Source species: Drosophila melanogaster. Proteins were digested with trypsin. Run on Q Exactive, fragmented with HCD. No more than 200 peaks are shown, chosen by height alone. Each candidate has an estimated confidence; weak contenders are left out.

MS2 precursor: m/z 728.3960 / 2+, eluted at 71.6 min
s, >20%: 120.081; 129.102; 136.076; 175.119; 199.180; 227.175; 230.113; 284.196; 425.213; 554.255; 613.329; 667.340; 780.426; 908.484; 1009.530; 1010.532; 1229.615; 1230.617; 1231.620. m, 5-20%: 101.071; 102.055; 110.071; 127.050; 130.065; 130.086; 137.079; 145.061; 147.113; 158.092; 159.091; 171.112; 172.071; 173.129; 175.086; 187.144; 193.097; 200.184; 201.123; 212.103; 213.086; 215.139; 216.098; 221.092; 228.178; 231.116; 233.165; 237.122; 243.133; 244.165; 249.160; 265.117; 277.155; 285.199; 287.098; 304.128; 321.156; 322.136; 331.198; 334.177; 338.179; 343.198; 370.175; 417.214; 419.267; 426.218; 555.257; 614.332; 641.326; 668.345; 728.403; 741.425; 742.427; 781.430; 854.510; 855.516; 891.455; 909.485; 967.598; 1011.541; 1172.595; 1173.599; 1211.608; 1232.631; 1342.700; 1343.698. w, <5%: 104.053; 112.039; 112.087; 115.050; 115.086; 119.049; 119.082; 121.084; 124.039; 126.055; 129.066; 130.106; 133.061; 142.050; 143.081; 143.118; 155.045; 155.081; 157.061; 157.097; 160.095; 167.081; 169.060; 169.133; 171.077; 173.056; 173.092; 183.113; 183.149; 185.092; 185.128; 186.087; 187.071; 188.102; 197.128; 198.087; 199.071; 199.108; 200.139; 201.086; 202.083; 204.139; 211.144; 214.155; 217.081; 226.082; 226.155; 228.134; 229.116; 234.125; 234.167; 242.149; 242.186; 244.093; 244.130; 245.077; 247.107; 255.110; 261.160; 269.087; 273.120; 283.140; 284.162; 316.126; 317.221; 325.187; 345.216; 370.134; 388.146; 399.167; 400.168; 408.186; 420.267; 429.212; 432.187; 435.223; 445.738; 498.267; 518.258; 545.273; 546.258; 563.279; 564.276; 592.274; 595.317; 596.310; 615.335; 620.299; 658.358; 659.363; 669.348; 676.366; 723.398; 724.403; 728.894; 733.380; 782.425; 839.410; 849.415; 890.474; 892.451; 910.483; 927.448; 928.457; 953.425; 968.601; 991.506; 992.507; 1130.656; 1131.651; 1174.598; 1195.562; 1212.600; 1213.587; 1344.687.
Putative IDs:
1) ILGYTQLLESYR: near certain
Calculated monoisotopic mass: 1454.7769 Da
Mass error: +0.4 ppm
Backbone bonds with an ion: 11 of 11
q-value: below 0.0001
Taxon: Drosophila melanogaster
Precursor neutral mass: 1454.777 Da
What each peak is:
ion	m/z
immonium Q	101.071
immonium E	102.055
immonium R-NH3	112.087
immonium Y	136.076
immonium Y 13C	137.079
int(LG-CO)	143.118
y1-NH3	158.092
int(LG)	171.112
y1	175.119
int(GY-CO)	193.097
int(ES-H2O)	199.071
a2	199.180
a2 13C	200.184
int(TQ-H2O)	212.103
int(QL-CO)	214.155
int(LE-CO)	215.139
int(ES)	217.081
int(GY)	221.092
b2	227.175
b2 13C	228.178
int(TQ)	230.113
int(TQ) 13C	231.116
int(YT-CO)	237.122
int(QL)	242.149
int(LE)	243.133
int(YT-H2O)	247.107
int(YT)	265.117
b3	284.196
b3 13C	285.199
y2-NH3	321.156
int(TQL-H2O)	325.187
int(LGY)	334.177
y2	338.179
int(TQL)	343.198
y3-NH3	408.186
y3	425.213
y3 13C	426.218
int(LGYT)	435.223
y7-H2O^2	445.738
y4	554.255
y4 13C	555.257
b6-H2O	658.358
y5	667.340
y5 13C	668.345
y5 13C2	669.348
b6	676.366
y6	780.426
y6 13C	781.430
y7-H2O	890.474
y7-NH3	891.455
y7-NH3 13C	892.451
y7	908.484
y7 13C	909.485
y7 13C2	910.483
y8	1009.530
y8 13C	1010.532
y8 13C2	1011.541
y9	1172.595
y9 13C	1173.599
y9 13C2	1174.598
y10-H2O	1211.608
y10	1229.615
y10 13C	1230.617
y10 13C2	1231.620
y10 13C3	1232.631
y11	1342.700
y11 13C	1343.698